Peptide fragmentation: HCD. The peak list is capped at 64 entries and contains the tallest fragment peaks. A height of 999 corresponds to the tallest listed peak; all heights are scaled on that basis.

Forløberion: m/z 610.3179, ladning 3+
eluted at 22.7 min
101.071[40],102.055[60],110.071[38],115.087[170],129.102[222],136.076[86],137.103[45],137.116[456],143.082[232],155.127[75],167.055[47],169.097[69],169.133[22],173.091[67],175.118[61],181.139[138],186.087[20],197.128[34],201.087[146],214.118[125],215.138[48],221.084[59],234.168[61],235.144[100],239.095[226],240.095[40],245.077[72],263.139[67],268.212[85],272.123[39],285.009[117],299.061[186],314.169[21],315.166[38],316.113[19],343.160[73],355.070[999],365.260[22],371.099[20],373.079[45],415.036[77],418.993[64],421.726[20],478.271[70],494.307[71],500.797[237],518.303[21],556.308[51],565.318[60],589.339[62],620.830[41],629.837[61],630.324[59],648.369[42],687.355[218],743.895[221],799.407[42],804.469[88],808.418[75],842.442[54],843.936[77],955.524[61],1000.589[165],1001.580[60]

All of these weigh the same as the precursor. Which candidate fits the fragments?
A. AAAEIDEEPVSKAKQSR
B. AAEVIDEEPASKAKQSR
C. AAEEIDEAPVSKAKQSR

Chosen: A (AAAEIDEEPVSKAKQSR). Number of matched b and y ions: 15 for A, 7 for B and 9 for C.

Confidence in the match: 0.99
Peak identities:
  175.118 y1
  518.303 y4
  589.339 y5
  804.469 y7
  1000.589 y9
  500.797 y9^2+
  565.318 y10^2+
  629.837 y11^2+
  687.355 y12^2+
  743.895 y13^2+
  808.418 y14^2+
  843.936 y15^2+
  143.082 b2
  214.118 b3
  343.160 b4
  556.308 y10-H2O^2+
  620.830 y11-H2O^2+
  799.407 y14-H2O^2+
  115.087 a2
  315.166 a4
  272.123 internal AAE
  314.169 internal AEI
  101.071 imm. Q
  102.055 imm. E